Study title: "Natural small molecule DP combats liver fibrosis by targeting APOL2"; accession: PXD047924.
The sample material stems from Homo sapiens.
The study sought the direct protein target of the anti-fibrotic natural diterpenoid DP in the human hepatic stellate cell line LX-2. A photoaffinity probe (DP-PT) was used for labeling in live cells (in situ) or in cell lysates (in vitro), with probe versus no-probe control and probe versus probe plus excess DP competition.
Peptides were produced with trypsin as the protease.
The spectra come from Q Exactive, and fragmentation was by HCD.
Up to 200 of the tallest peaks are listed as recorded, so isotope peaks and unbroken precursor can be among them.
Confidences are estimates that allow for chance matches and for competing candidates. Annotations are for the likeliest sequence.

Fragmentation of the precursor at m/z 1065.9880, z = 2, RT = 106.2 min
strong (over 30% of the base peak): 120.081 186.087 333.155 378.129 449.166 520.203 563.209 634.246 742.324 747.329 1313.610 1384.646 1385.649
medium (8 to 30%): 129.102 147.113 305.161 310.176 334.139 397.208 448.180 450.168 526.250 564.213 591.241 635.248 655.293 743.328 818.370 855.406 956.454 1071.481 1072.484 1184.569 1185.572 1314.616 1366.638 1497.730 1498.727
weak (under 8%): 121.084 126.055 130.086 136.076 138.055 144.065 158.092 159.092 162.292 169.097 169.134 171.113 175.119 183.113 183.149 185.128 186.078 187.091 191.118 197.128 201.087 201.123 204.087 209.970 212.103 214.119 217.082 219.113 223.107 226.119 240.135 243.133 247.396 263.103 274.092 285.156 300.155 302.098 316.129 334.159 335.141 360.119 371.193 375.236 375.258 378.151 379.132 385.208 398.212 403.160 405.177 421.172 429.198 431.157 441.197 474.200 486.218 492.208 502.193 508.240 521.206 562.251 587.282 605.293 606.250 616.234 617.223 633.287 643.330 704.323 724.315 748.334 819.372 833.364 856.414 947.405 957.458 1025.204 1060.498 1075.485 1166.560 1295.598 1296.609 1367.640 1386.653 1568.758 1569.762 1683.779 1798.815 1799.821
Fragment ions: y1 at 147.113, y2 at 310.176, y3 at 397.208, y4 at 526.250, y5 at 655.293, y6 at 742.324, y7 at 855.406, y8 at 956.454, y9 at 1071.481, y10 at 1184.569, y11 at 1313.610, y12 at 1384.646, y13 at 1497.730, y14 at 1568.758, y15 at 1683.779, y16 at 1798.815, b2 at 186.087, b3 at 333.155, b4 at 448.180, b5 at 563.209, b6 at 634.246, b7 at 747.329, b8 at 818.370, b9 at 947.405, b10 at 1060.498, y1-H2O at 129.102, y1-NH3 at 130.086, y4-H2O at 508.240, y6-H2O at 724.315, y10-H2O at 1166.560, y11-H2O at 1295.598, y12-H2O at 1366.638, b6-H2O at 616.234, a2 at 158.092, a3 at 305.161, a6 at 606.250, internal LS-H2O at 183.113, internal AI at 185.128, internal AF-CO at 191.118, internal AE at 201.087, internal LS at 201.123, internal DT at 217.082, internal AF at 219.113, internal EL at 243.133, internal FD at 263.103, internal DAI at 300.155, internal DDA at 302.098, internal AFD at 334.139, internal DAIA at 371.193, internal FDD at 378.129, internal AIAE at 385.208, internal AELD at 429.198, internal AFDD at 449.166, imm F at 120.081, imm Y at 136.076, imm F isotope at 121.084, b2 isotope at 187.091, b3 isotope at 334.159, internal AFD isotope at 335.141, internal FDD isotope at 379.132, y3 isotope at 398.212, internal AFDD isotope at 450.168, b5 isotope at 564.213, b6 isotope at 635.248, y6 isotope at 743.328, b7 isotope at 748.334, b8 isotope at 819.372, y7 isotope at 856.414, y8 isotope at 957.458, y9 isotope at 1072.484, y10 isotope at 1185.572, y11-H2O isotope at 1296.609, y11 isotope at 1314.616, y12-H2O isotope at 1367.640, y12 isotope at 1385.649, y12 2nd isotope at 1386.653, y13 isotope at 1498.727, y14 isotope at 1569.762, y16 isotope at 1799.821
Assignment: (+43.01)-AAFDDAIAELDTLSEESYK
Confidence in the match: fairly high
Chemical formula: C92H139N21O37 | Monoisotopic mass: 2129.9641 Da | Precursor mass error: -1.2 ppm | Share of listed intensity explained: 88% | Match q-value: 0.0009 | Precursor neutral mass: 2129.961 Da